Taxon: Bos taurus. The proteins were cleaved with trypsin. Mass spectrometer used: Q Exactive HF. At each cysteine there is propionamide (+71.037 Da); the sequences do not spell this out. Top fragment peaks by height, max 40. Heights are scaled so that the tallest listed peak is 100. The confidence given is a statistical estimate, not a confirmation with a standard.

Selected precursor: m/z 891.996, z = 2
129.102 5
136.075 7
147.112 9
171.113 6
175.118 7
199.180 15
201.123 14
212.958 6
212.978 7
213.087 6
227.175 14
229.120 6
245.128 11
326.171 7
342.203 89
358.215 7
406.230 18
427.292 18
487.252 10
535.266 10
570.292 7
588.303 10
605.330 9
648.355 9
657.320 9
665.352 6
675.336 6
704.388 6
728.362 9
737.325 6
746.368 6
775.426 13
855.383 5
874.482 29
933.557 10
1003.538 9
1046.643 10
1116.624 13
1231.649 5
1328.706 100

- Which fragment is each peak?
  {"175.118": "y1 +R", "605.330": "y5", "704.388": "y6 +V", "775.426": "y7 +A", "874.482": "y8 +V", "1003.538": "y9 +E", "1116.624": "y10 +L", "1231.649": "y11 +D", "1328.706": "y12 +P", "227.175": "b2 +LL", "342.203": "b3 +D", "588.303": "y5-NH3", "199.180": "a2", "171.113": "internal VA", "201.123": "internal VT", "213.087": "internal PD", "326.171": "internal DIP"}

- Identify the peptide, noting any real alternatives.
  LLDIPDLEVAVVTTER (prob. 99%)

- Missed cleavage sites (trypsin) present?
  No site was missed.

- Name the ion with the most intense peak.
  At m/z 1328.706 the ion is y12, which denotes the last 12 residues (PDLEVAVVTTER), charge 1+.

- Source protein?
  Phosphopantothenoylcysteine decarboxylase (PPCDC, A0A3Q1MNK4), residues 56 to 71.

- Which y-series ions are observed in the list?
  y1, y5, y6, y7, y8, y9, y10, y11 and y12.